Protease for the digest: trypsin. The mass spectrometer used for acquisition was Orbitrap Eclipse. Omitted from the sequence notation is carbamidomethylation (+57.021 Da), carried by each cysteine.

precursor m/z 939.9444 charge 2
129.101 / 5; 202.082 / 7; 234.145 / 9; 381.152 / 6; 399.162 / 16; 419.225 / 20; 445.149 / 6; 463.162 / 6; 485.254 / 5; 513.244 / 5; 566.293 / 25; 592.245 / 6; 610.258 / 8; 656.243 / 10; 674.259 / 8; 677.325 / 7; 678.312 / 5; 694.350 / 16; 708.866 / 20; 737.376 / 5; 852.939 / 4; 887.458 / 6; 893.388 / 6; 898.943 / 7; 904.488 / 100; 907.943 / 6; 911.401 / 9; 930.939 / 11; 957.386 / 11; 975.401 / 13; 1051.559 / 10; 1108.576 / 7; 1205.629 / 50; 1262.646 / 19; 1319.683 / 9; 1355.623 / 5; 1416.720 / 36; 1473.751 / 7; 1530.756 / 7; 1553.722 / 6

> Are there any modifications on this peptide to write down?
Yes, the following: oxidation on M4.

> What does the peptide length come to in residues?
It contains 20 residues.

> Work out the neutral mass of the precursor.
The calculation (m/z − 1.00728) × 2 returns 1877.874 Da.

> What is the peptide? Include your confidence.
SGGM(ox)GGPGGPGFPLQFGQSK
Chance of being right: 0.99

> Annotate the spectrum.
234.145 y2 | 419.225 y4 | 566.293 y5 | 694.350 y6 | 904.488 y8 | 1051.559 y9 | 1108.576 y10 | 1205.629 y11 | 1262.646 y12 | 1319.683 y13 | 1416.720 y14 | 708.866 y14(2+) | 1473.751 y15 | 737.376 y15(2+) | 1530.756 y16 | 202.082 b3 | 463.162 b6 | 674.259 b9 | 975.401 b12 | 129.101 y1-18 | 677.325 y6-17 | 887.458 y8-17 | 399.162 b6-64 | 445.149 b6-18 | 610.258 b9-64 | 656.243 b9-18 | 911.401 b12-64 | 957.386 b12-18 | 907.943 parent-64(2+) | 930.939 parent-18(2+) | 513.244 internal PGGPGF

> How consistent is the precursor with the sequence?
The expected m/z is 939.9438, making the error +0.6 ppm.